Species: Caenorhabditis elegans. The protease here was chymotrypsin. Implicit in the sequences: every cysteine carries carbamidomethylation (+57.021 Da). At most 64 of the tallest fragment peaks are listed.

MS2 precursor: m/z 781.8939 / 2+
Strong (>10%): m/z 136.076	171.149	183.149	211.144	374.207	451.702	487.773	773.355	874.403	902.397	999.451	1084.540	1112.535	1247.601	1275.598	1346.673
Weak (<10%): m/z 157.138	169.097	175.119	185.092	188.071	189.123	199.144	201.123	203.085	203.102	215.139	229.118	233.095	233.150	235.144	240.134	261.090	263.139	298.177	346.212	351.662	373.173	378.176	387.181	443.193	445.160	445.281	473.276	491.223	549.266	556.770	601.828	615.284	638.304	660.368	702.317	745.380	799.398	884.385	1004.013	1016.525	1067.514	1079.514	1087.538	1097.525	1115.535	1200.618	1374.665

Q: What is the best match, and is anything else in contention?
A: RSAGENSAEPIYVVA, probability 99%

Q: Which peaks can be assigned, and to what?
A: 136.076 -> Y immonium | 171.149 -> internal-VV-CO | 183.149 -> internal-PI-CO | 189.123 -> y2 | 199.144 -> internal-VV | 211.144 -> internal-PI | 235.144 -> internal-YV-CO | 263.139 -> internal-YV | 351.662 -> b7^2+ | 374.207 -> internal-PIY | 378.176 -> b8-H2O^2+ | 387.181 -> b8^2+ | 443.193 -> b9-NH3^2+ | 451.702 -> b9^2+ | 473.276 -> internal-PIYV | 491.223 -> b10-H2O^2+ | 556.770 -> b11^2+ | 615.284 -> b6 | 638.304 -> b12^2+ | 702.317 -> b7 | 773.355 -> b8 | 874.403 -> a9 | 884.385 -> b9-H2O | 902.397 -> b9 | 999.451 -> b10 | 1084.540 -> a11 | 1112.535 -> b11 | 1247.601 -> a12 | 1275.598 -> b12 | 1346.673 -> a13 | 1374.665 -> b13

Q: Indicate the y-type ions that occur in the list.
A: y2.

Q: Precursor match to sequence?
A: Error in ppm: -0.2 (calculated m/z 781.8941).

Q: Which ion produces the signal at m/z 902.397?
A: Peak at m/z 902.397, assigned b9: the first 9 residues (RSAGENSAE), charge 1+.